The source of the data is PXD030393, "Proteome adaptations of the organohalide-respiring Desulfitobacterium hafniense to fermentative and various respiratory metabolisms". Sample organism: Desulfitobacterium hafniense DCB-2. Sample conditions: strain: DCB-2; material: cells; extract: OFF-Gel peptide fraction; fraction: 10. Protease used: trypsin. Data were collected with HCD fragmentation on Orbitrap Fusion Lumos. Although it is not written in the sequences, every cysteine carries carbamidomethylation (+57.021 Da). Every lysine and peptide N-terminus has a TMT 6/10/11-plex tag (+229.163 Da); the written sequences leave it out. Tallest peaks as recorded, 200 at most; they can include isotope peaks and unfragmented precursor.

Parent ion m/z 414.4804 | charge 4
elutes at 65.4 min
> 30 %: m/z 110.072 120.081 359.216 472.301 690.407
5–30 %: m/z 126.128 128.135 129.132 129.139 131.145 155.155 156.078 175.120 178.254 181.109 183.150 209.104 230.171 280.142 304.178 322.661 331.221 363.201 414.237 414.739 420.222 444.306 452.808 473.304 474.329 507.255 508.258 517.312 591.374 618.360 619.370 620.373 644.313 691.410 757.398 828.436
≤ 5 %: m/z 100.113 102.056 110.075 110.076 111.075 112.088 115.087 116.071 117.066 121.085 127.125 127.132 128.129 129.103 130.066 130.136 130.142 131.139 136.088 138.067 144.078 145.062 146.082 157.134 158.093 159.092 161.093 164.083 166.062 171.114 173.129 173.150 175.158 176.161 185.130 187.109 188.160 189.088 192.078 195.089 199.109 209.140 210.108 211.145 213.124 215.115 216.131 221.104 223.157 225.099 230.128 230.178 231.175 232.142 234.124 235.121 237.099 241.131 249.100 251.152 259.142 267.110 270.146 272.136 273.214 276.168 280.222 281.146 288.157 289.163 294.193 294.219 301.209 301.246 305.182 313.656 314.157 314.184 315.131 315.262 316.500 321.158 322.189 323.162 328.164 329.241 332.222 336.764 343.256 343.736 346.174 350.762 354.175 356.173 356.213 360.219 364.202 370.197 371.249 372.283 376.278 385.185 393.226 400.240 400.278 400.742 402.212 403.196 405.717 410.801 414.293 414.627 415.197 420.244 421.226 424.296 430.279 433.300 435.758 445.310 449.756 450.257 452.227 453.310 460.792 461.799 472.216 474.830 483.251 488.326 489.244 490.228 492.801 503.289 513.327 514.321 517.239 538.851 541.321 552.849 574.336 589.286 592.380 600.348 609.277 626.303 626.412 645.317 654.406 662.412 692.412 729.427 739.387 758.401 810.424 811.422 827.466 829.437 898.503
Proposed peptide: ELFAHAIHSGSTR [99%]
Chemical formula: C70[13C]4H116N21[15N]O21
Precursor mass error: +8.1 ppm
Matched intensity: 67%
Cleavages seen: 11 of 12
Protein's organism: Desulfitobacterium hafniense
Observed mass: 1653.892 Da
Order taken from the database: F3-A4
What each peak is:
m/z 102.056: Imm-E
m/z 110.072: Imm-H
m/z 111.075: Imm-H+i
m/z 112.088: Imm-R-17
m/z 117.066: int. SG-28
m/z 120.081: Imm-F
m/z 121.085: Imm-F+i
m/z 126.128: reporter
m/z 127.125: reporter
m/z 127.132: reporter
m/z 128.129: reporter
m/z 128.135: reporter
m/z 129.132: reporter
m/z 129.139: reporter
m/z 130.136: reporter
m/z 130.142: reporter
m/z 131.139: reporter
m/z 131.145: reporter
m/z 145.062: int. SG
m/z 157.134: int. AI-28
m/z 158.093: y1-17
m/z 161.093: int. ST-28
m/z 175.120: y1
m/z 181.109: int. AH-28
m/z 185.130: int. AI
m/z 189.088: int. ST
m/z 209.104: int. AH
m/z 210.108: int. AH+i
m/z 223.157: int. IH-28
m/z 225.099: int. HS
m/z 230.171: whole tag
m/z 231.175: whole tag+i
m/z 251.152: int. IH
m/z 259.142: y2-17
m/z 276.168: y2
m/z 280.142: int. AHA
m/z 281.146: int. AHA+i
m/z 313.656: y6-18(2+)
m/z 314.157: y6-18(2+)+i
m/z 322.189: int. HAI
m/z 322.661: y6(2+)
m/z 323.162: y6(2+)+i
m/z 331.221: a1
m/z 332.222: a1+i
m/z 346.174: y3-17
m/z 356.173: int. FAH
m/z 359.216: b1
m/z 360.219: b1+i
m/z 363.201: y3
m/z 364.202: y3+i
m/z 370.197: y7-18(2+)
m/z 393.226: int. AHAI
m/z 402.212: y4-18
m/z 403.196: y4-17
m/z 405.717: y8-18(2+)
m/z 420.222: y4
m/z 421.226: y4+i
m/z 444.306: a2
m/z 445.310: a2+i
m/z 449.756: b6(2+)
m/z 450.257: b6(2+)+i
m/z 472.301: b2
m/z 473.304: b2+i
m/z 483.251: y9(2+)
m/z 489.244: y5-18
m/z 490.228: y5-17
m/z 507.255: y5
m/z 508.258: y5+i
m/z 591.374: a3
m/z 592.380: a3+i
m/z 626.303: y6-18
m/z 644.313: y6
m/z 645.317: y6+i
m/z 662.412: a4
m/z 690.407: b4
m/z 691.410: b4+i
m/z 692.412: b4+2i
m/z 739.387: y7-18
m/z 757.398: y7
m/z 758.401: y7+i
m/z 810.424: y8-18
m/z 811.422: y8-18+i
m/z 827.466: b5
m/z 828.436: y8
m/z 829.437: y8+i
m/z 898.503: b6